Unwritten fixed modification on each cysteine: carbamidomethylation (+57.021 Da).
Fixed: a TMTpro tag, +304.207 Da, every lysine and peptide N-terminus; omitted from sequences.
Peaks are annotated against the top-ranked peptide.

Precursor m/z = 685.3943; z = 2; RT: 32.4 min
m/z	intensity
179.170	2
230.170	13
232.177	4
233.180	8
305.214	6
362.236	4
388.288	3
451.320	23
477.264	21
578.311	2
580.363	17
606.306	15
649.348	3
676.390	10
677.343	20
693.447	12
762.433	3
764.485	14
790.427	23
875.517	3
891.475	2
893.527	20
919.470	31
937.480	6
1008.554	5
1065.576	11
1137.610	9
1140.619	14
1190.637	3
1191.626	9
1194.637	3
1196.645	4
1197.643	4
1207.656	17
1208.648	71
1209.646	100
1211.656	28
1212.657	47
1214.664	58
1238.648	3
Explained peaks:
| m/z | ion |
|---|---|
| 451.320 | y(1) +K |
| 580.363 | y(2) +E |
| 693.447 | y(3) +I |
| 764.485 | y(4) +A |
| 893.527 | y(5) +E |
| 1008.554 | y(6) +D |
| 362.236 | b(1) +G |
| 477.264 | b(2) +D |
| 606.306 | b(3) +E |
| 677.343 | b(4) +A |
| 790.427 | b(5) +I |
| 919.470 | b(6) +E |
| 875.517 | y(5)-H2O |
| 578.311 | a(3) |
| 649.348 | a(4) |
| 762.433 | a(5) |
| 891.475 | a(6) |
| 676.390 | precursor-H2O(2+) |
| 305.214 | cleaved tag |
Possible sequences:
1. GDEAIEK: likely, 75%
2. GDEALEK: unlikely, 25%
These differ only by I and L, which have the same mass.

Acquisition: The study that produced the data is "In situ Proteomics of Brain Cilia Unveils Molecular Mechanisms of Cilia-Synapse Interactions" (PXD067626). The specimen is from Mus musculus. Conditions of this sample: extract: streptavidin-enriched biotinylated proteins; fraction: fraction 2. Digestion protease: trypsin. Fragmentation = HCD.